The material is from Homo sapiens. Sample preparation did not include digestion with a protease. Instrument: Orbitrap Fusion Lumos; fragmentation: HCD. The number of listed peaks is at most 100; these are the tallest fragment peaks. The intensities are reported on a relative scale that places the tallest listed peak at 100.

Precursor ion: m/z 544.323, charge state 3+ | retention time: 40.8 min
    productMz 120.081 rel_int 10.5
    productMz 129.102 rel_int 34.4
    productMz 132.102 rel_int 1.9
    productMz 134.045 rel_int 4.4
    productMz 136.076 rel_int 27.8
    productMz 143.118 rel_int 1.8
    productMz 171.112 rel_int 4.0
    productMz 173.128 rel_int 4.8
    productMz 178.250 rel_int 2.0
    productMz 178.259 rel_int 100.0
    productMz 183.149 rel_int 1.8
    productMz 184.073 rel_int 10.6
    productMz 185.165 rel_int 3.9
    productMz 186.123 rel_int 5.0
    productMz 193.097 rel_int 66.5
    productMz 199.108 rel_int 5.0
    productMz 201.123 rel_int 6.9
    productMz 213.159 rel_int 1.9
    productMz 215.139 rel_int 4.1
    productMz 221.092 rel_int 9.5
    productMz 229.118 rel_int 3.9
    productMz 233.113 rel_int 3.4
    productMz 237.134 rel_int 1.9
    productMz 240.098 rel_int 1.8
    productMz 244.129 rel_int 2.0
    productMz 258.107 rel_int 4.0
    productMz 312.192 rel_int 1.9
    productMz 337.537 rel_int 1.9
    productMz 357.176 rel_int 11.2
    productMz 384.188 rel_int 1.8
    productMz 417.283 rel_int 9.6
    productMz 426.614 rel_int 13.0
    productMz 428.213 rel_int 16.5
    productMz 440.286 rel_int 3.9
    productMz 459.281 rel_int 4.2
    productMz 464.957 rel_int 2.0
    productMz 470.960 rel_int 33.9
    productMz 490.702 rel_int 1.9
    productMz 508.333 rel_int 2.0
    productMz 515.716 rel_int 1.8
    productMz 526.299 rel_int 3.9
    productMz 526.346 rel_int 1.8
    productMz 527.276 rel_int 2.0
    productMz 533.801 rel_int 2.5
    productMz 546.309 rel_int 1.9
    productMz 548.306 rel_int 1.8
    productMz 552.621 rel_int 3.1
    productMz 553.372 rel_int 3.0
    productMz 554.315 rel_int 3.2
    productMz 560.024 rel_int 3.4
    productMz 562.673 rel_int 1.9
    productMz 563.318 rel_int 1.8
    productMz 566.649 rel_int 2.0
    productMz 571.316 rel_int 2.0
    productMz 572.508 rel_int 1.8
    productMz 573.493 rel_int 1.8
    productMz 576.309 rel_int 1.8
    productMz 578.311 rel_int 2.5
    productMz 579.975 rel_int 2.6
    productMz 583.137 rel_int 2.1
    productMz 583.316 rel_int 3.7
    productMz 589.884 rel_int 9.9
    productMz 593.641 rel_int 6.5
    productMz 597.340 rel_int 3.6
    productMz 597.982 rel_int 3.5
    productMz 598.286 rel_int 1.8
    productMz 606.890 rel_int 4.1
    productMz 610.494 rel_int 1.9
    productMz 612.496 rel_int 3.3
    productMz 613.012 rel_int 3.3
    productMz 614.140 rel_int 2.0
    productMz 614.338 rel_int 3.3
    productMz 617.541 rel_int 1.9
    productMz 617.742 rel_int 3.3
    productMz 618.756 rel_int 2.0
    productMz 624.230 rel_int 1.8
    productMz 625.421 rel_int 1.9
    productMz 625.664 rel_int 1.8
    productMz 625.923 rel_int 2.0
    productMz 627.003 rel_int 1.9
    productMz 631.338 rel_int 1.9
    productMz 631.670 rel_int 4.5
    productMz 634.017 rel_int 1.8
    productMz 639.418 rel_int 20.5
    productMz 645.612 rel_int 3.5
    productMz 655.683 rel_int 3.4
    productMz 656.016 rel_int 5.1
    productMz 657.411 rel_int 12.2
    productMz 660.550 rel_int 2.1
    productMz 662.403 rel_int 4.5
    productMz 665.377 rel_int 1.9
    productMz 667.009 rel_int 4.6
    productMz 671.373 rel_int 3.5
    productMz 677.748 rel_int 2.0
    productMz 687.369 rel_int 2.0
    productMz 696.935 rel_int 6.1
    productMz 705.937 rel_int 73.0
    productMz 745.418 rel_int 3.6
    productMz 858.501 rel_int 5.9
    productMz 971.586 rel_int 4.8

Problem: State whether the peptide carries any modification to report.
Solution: Nope.

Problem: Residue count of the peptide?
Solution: The peptide is 15 residues long.

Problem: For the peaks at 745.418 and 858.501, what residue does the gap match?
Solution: The interval measures 113.083 and matches leucine or isoleucine (L/I), residue mass 113.084.

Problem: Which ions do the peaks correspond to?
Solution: [(134.045, "y(1) +D"), (233.113, "y(2) +V"), (745.418, "y(7)"), (858.501, "y(8) +L"), (971.586, "y(9) +I"), (606.890, "y(11)²⁺ +IK"), (657.411, "y(12)²⁺ +T"), (705.937, "y(13)²⁺ +P"), (470.960, "y(13)³⁺"), (221.092, "b(2) +GY"), (696.935, "y(13)-H2O²⁺"), (193.097, "a(2)"), (312.192, "internal-PTI"), (440.286, "internal-PTIK"), (553.372, "internal-PTIKI"), (136.076, "Imm-Y")]

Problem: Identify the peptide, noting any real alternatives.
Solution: GYPTIKILKKGQAVD
Probability: 99%